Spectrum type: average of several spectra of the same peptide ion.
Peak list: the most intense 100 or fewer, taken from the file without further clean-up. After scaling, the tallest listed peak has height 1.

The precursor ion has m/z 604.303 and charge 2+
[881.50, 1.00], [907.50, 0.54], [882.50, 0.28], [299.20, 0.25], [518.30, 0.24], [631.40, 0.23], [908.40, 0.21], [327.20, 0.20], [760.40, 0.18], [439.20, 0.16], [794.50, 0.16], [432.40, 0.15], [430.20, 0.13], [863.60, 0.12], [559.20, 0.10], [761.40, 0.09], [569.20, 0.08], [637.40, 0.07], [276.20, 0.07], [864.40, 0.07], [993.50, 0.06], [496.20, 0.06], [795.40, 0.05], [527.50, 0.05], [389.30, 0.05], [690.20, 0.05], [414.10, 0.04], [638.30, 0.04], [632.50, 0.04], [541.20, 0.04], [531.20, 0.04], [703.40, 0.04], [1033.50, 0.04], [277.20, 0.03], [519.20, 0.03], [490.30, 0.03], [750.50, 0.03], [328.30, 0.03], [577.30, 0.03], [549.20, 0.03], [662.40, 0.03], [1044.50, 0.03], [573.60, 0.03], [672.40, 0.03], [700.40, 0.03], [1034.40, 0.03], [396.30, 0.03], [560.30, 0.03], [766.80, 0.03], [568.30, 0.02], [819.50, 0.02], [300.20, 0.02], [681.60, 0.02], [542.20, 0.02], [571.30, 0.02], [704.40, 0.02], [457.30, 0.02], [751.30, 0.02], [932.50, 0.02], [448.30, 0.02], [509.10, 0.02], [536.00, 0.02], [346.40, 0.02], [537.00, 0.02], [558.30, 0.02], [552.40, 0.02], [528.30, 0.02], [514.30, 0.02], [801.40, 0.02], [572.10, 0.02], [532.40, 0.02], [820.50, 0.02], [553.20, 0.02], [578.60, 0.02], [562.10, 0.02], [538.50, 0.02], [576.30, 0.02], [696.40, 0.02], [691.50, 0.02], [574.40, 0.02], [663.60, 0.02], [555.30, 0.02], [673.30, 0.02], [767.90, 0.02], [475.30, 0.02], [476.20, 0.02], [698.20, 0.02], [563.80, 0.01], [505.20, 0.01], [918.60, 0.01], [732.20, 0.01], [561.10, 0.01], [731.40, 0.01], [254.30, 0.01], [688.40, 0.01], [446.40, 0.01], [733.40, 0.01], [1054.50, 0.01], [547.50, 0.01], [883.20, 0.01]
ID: YYSYIEITR (0.99)
PTMs: none | Formula: C57H82N12O17 | Monoisotopic mass: 1206.5921 Da | Cleavages seen: 8 of 8 | Taxon: Escherichia coli | Residues whose order the peaks leave open: none
Peak identities:
276.20 y2
299.20 a2
327.20 b2
389.30 y3
414.10 b3
432.40 y7-H2O²⁺
518.30 y4
519.20 y4 M+1
559.20 b4-H2O
560.30 b4-H2O M+1
577.30 b4
631.40 y5
632.50 y5 M+1
672.40 b5-H2O
673.30 b5-H2O M+1
794.50 y6
795.40 y6 M+1
819.50 b6
881.50 y7
882.50 y7 M+1
932.50 b7
1033.50 b8
1034.40 b8 M+1
1044.50 y8

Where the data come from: Sampled organism(s): Escherichia coli. For these spectra the fragmentation method was CID. Fragment tolerance: 0.5 m/z.